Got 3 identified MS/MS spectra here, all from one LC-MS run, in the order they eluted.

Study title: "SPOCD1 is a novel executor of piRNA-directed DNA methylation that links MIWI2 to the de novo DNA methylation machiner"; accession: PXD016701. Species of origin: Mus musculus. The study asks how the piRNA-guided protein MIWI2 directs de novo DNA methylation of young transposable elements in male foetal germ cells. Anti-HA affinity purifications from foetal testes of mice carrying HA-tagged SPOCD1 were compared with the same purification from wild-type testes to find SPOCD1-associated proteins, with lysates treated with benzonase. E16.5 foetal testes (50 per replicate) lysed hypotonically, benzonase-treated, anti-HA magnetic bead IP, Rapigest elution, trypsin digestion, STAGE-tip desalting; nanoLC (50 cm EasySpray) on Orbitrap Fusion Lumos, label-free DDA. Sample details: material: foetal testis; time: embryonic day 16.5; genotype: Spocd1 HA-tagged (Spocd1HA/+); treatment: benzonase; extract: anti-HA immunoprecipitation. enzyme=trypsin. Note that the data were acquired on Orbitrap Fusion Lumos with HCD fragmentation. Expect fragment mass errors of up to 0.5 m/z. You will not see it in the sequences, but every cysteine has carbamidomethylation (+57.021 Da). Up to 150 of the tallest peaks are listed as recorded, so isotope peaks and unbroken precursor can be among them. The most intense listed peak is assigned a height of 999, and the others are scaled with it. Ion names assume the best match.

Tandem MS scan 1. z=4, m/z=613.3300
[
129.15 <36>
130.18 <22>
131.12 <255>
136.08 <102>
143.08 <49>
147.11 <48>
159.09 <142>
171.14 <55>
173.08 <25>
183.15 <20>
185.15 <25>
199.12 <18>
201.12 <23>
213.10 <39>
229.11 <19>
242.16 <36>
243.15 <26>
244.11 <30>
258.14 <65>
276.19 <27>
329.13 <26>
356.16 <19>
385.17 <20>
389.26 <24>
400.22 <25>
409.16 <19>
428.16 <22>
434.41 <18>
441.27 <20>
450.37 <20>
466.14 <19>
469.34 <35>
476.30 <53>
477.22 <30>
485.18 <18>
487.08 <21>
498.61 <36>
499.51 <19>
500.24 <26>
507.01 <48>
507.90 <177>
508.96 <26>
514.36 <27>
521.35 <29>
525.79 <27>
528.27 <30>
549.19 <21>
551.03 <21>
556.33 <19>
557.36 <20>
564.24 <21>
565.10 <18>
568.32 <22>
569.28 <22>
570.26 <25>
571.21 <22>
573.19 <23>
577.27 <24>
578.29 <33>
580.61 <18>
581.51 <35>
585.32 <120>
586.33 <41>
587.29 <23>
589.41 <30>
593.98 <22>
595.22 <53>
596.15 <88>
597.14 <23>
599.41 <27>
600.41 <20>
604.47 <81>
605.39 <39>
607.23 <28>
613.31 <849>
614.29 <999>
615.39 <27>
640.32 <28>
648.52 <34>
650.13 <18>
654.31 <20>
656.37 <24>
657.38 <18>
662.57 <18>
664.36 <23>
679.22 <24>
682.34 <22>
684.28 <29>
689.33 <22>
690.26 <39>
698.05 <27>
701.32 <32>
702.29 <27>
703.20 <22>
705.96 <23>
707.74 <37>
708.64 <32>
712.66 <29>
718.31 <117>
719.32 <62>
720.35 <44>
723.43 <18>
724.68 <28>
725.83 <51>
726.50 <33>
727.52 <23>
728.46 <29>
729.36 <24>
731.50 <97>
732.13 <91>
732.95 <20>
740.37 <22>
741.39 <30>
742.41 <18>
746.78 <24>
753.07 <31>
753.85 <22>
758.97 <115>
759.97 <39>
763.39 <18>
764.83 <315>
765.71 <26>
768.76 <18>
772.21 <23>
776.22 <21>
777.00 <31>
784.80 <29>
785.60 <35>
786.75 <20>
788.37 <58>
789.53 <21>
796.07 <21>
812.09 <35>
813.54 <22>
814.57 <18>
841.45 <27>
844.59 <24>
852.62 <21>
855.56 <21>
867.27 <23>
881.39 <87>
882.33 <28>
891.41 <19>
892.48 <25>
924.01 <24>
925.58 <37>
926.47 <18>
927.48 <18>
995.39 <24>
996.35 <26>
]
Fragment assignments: 147.11: y1, 276.19: y2, 389.26: y3, 476.30: y4, 604.47: y5, 718.31: y6, 881.39: y7, 995.39: y8, 925.58: y15^2+, 764.83: y20^3+, 159.09: b2, 258.14: b3, 329.13: b4, 400.22: b5, 728.46: b8, 129.15: y1-18, 701.32: y6-17, 131.12: a2, 731.50: y19^3+ or y12-17^2+, 136.08: imm. Y, 605.39: y5 isotope, 719.32: y6 isotope, 882.33: y7 isotope
Putative peptide: SAVAASLKDKEILQNYNQSLEK picked at isotope +1
Confidence: 98%
Other contenders: none in contention
PTMs: none | Bond coverage: 14 of 21 | Precursor neutral mass: 2449.291 Da (M+1 peak)

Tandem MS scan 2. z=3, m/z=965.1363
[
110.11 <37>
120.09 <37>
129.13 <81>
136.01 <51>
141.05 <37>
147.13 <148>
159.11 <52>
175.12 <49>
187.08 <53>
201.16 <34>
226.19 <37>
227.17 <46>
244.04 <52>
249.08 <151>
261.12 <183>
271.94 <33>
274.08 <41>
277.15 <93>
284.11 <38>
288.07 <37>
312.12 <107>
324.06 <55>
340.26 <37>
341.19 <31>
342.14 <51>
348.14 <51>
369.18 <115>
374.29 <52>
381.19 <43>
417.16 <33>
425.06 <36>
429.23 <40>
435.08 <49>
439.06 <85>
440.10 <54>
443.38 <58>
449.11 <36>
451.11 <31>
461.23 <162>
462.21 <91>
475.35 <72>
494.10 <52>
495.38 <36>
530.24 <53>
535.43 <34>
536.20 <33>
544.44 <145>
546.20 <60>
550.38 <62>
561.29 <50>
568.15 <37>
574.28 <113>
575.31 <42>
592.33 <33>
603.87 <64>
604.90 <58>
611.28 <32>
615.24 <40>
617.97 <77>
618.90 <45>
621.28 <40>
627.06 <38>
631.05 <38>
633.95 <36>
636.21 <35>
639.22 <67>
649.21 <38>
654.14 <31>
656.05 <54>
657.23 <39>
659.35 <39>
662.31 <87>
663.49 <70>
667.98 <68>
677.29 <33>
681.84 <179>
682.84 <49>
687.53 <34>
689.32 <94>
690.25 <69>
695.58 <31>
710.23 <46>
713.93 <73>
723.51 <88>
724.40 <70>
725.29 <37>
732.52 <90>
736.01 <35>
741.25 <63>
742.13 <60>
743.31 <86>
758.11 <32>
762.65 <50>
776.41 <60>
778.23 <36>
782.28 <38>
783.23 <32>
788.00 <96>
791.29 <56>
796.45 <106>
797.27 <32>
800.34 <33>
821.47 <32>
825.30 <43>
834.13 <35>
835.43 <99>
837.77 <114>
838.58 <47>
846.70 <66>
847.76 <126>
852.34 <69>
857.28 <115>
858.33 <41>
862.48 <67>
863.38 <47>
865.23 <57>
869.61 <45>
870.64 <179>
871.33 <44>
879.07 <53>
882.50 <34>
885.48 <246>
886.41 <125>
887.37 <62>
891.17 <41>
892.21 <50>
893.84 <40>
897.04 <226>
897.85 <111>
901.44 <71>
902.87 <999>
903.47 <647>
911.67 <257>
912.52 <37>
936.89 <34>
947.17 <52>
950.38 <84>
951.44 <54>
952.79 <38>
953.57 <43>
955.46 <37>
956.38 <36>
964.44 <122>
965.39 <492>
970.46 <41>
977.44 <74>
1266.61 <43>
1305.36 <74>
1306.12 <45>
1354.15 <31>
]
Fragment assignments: 147.13: y1, 261.12: y2, 374.29: y3, 461.23: y4, 574.28: y5, 689.32: y6, 885.48: y8, 902.87: y24^3+, 187.08: b2, 284.11: b3, 381.19: b4, 129.13: y1-18, 870.64: y23^3+ or y15-17^2+, 110.11: imm. H, 120.09: imm. F, 575.31: y5 isotope, 886.41: y8 isotope
Putative peptide: GEPPEDSLPVDHFQTQTEPVDLSINK picked at isotope +1
Confidence: 99%
Other contenders: none in contention
PTMs: none | Bond coverage: 10 of 25 | Precursor neutral mass: 2892.387 Da (M+1 peak)

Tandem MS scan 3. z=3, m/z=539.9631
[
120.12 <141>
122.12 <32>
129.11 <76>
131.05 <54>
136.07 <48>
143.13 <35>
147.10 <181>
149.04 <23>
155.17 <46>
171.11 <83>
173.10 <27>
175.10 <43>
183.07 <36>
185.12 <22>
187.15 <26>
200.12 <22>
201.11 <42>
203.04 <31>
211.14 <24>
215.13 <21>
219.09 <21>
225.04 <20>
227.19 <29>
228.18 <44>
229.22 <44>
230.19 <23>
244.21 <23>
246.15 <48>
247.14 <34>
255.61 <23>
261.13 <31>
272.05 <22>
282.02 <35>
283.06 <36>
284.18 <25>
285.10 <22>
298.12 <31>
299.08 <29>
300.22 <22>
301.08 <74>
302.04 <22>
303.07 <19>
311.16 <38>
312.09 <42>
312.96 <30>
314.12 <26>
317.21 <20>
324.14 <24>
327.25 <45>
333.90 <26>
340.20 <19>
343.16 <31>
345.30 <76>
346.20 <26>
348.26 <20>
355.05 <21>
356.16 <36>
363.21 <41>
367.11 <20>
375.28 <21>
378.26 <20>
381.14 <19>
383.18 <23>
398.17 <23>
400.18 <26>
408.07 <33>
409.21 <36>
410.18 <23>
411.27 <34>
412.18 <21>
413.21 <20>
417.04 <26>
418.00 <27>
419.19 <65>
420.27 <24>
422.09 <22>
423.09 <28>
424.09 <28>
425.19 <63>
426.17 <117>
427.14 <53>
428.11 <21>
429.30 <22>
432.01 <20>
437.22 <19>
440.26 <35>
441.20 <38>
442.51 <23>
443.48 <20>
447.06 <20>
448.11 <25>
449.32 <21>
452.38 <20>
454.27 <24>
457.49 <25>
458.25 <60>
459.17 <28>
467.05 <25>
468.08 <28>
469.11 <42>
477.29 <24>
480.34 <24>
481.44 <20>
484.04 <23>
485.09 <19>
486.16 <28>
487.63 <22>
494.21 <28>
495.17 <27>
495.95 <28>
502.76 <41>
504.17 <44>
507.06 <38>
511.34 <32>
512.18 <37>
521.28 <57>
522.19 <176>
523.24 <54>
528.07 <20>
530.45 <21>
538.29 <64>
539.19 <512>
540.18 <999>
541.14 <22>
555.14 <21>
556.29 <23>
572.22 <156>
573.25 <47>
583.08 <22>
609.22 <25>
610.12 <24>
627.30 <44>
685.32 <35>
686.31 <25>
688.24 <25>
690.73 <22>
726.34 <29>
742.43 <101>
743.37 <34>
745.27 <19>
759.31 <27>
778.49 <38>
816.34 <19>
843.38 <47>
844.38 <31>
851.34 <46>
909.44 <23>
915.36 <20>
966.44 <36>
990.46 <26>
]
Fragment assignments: 175.10: y1, 246.15: y2, 345.30: y3, 458.25: y4, 572.22: y5, 685.32: y6, 742.43: y7, 843.38: y8, 990.46: y9, 495.95: y9^2+, 201.11: b2, 556.29: b5, 627.30: b6, 425.19: b4-18, 426.17: b4-17, 301.08: a3, 120.12: imm. F, 573.25: y5 isotope, 743.37: y7 isotope, 844.38: y8 isotope
Putative peptide: EAQNLAFTGLNLVAR picked at isotope +1
Confidence: 99%
Other contenders: none in contention
PTMs: none | Bond coverage: 11 of 14 | Precursor neutral mass: 1616.867 Da (M+1 peak)